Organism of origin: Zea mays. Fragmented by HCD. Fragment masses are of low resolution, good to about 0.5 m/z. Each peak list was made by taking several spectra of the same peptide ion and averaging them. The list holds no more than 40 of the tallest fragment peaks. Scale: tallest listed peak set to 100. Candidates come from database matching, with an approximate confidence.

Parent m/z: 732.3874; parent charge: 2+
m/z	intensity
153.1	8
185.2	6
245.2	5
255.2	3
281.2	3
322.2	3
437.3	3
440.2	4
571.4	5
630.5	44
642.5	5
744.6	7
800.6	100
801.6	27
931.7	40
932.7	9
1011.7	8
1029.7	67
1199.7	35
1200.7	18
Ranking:
#1 YTGNPMGLTLLQR	very likely
Modifications: none | Share of listed intensity explained: 71% | Backbone bonds with an ion: 5 of 12
Assigned peaks:
b3 322.2
y5 630.5
y7 800.6
y7 13C 801.6
y8 931.7
y8 13C 932.7
y9-NH3 1011.7
y11 1199.7
y11 13C 1200.7